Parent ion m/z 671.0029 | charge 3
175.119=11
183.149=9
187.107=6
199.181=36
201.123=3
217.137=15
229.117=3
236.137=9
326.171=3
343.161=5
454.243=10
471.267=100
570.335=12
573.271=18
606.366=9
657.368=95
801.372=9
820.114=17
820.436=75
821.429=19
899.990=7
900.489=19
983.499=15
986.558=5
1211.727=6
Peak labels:
y1 +R 175.119
y4 +PQA 471.267
y4^2 236.137
y5 +V 570.335
y6 +S 657.368
y7 +Y 820.436
y8 +Y 983.499
b5 573.271
b7 +ID 801.372
y4-17 454.243
a2 217.137
internal SV 187.107
internal LD-28 201.123
internal LD 229.117
internal LDN 343.161
ID: MLDNVIDINYYSVPQAR
Posterior probability: 0.99
Mods: none
Elemental formula: C89H139N23O28S
Calculated monoisotopic mass: 2009.9881 Da
Precursor mass error: -0.6 ppm
Backbone bonds with an ion: 8 of 16
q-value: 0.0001
Protein match: Ribonucleoside-diphosphate reductase (nrdA, Q88NM8)
Protein positions: 633-649
Species: Pseudomonas putida
Measured neutral mass: 2009.987 Da

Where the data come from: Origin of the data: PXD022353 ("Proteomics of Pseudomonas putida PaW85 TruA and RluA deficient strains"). The sample was taken from Pseudomonas putida KT2440. The sample: strain: PaW85 (KT2440 isogenic); material: whole cells; genotype: wild type; medium: M9 glucose + casamino acids; time: mid-log phase. Peptides were generated by digestion with trypsin. The data come from LTQ Orbitrap XL.